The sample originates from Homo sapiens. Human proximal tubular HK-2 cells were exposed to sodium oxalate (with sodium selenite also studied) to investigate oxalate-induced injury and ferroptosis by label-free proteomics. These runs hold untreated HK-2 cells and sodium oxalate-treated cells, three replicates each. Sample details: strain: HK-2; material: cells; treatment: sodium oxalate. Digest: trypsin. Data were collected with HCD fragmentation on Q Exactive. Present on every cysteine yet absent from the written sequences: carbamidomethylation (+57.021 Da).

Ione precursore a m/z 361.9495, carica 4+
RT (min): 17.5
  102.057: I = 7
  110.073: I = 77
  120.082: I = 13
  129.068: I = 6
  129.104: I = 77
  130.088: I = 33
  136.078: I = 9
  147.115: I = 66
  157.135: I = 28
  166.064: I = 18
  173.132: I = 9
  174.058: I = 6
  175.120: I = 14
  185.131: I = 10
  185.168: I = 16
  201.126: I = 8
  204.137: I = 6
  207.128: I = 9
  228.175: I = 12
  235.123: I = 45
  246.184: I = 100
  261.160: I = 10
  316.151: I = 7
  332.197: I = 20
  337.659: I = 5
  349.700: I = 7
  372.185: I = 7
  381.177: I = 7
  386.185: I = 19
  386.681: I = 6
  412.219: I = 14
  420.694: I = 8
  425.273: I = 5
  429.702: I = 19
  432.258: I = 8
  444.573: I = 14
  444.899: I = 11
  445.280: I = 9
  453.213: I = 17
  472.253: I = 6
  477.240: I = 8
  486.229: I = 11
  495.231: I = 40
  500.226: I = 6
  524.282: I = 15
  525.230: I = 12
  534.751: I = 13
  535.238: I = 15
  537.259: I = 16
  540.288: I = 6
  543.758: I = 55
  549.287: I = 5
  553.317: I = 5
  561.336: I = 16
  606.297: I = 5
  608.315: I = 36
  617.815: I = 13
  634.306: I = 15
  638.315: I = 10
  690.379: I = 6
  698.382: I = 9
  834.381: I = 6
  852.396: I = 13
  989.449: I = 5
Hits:
1) IPHENGVHSIDVK (prob. 0.99)
Mods: none
Explained intensity: 42%
Cleavages seen: 8 of 12
Protein: Filamin-C (FLNC, Q14315)
Position in protein: 2469-2481
Taxon: Homo sapiens
Precursor neutral mass: 1443.769 Da
Peptide ends: one end was not made by the enzyme
Order not shown by the fragments: I1-P2, N5-V7, I10-D11
Assignments:
  102.057: I = 7 [imm(E)]
  110.073: I = 77 [imm(H)]
  120.082: I = 13 [?]
  129.068: I = 6 [?]
  129.104: I = 77 [y1-H2O]
  130.088: I = 33 [y1-NH3]
  136.078: I = 9 [?]
  147.115: I = 66 [y1]
  157.135: I = 28 [?]
  166.064: I = 18 [?]
  173.132: I = 9 [?]
  174.058: I = 6 [?]
  175.120: I = 14 [?]
  185.131: I = 10 [?]
  185.168: I = 16 [?]
  201.126: I = 8 [?]
  204.137: I = 6 [?]
  207.128: I = 9 [?]
  228.175: I = 12 [?]
  235.123: I = 45 [?]
  246.184: I = 100 [y2]
  261.160: I = 10 [?]
  316.151: I = 7 [b6-NH3++]
  332.197: I = 20 [?]
  337.659: I = 5 [?]
  349.700: I = 7 [y6++]
  372.185: I = 7 [?]
  381.177: I = 7 [?]
  386.185: I = 19 [?]
  386.681: I = 6 [?]
  412.219: I = 14 [y11+++]
  420.694: I = 8 [?]
  425.273: I = 5 [?]
  429.702: I = 19 [?]
  432.258: I = 8 [?]
  444.573: I = 14 [?]
  444.899: I = 11 [?]
  445.280: I = 9 [?]
  453.213: I = 17 [int HSID]
  472.253: I = 6 [?]
  477.240: I = 8 [b4]
  486.229: I = 11 [b9++]
  495.231: I = 40 [?]
  500.226: I = 6 [?]
  524.282: I = 15 [?]
  525.230: I = 12 [?]
  534.751: I = 13 [?]
  535.238: I = 15 [?]
  537.259: I = 16 [?]
  540.288: I = 6 [y10-H2O++]
  543.758: I = 55 [?]
  549.287: I = 5 [y10++]
  553.317: I = 5 [?]
  561.336: I = 16 [y5]
  606.297: I = 5 [?]
  608.315: I = 36 [?]
  617.815: I = 13 [y11++]
  634.306: I = 15 [?]
  638.315: I = 10 [?]
  690.379: I = 6 [?]
  698.382: I = 9 [y6]
  834.381: I = 6 [?]
  852.396: I = 13 [?]
  989.449: I = 5 [?]